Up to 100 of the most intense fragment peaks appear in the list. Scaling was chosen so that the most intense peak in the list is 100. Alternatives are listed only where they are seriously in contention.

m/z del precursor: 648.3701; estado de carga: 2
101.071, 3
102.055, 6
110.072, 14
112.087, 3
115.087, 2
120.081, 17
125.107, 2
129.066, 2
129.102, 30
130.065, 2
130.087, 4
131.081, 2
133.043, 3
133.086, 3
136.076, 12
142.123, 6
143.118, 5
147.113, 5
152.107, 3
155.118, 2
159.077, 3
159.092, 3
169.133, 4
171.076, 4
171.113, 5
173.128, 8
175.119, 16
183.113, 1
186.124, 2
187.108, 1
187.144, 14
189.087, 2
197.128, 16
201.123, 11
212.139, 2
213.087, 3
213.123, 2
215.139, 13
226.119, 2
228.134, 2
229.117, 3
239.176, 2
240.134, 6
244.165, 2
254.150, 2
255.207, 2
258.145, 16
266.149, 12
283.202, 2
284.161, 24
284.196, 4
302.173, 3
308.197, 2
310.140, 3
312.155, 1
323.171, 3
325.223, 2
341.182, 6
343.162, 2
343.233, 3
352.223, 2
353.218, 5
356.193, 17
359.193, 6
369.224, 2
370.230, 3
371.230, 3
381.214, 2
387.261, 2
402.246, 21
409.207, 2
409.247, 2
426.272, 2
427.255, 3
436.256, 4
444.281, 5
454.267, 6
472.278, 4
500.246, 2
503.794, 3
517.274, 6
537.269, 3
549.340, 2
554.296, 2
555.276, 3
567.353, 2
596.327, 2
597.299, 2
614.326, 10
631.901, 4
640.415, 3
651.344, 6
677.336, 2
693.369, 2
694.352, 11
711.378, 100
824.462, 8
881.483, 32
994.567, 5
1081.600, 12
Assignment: LTSLGLPPDVQR
P(correct): 99%
Alternative assignments: none close
Modified residues: none
Molecular formula: C57H98N16O18
Calculated mass: 1294.7245 Da
Cleavages seen: 9 of 11
Precursor neutral mass: 1294.726 Da
Peak identities: Q immonium 101.071 | R-NH3 immonium 112.087 | int(LG-CO) 143.118 | int(TS-H2O) 171.076 | int(LG) 171.113 | int(SL-CO) 173.128 | y1 175.119 | int(SL-H2O) 183.113 | a2 187.144 | int(TS) 189.087 | b2-H2O 197.128 | int(SL) 201.123 | int(PD) 213.087 | b2 215.139 | int(VQ) 228.134 | int(SLG-H2O) 240.134 | int(SLG) 258.145 | b3-H2O 284.161 | int(LGL) 284.196 | b3 302.173 | int(LPP) 308.197 | int(PPD) 310.140 | int(PDV) 312.155 | int(DVQ) 343.162 | y6^2 356.193 | int(TSLG) 359.193 | int(SLGL) 371.230 | y3 402.246 | int(PPDV) 409.207 | a5 444.281 | b5-H2O 454.267 | b5 472.278 | y4-NH3 500.246 | y4 517.274 | int(PPDVQ) 537.269 | b6-H2O 567.353 | y5-NH3 597.299 | y5 614.326 | y6-H2O 693.369 | y6-NH3 694.352 | y6 711.378 | y7 824.462 | y8 881.483 | y9 994.567 | y10 1081.600

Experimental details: The sample was sourced from Homo sapiens. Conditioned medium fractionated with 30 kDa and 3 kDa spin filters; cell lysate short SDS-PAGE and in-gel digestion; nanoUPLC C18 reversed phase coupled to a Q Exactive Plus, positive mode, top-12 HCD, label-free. Sample conditions: strain: primary adipose-derived stem cells; medium: StemPro E8 serum- and albumin-free medium; time: 24 h preconditioning; method: nanoUPLC C18 reversed phase, Q Exactive Plus, positive mode, label-free. Peptide fragmentation: HCD.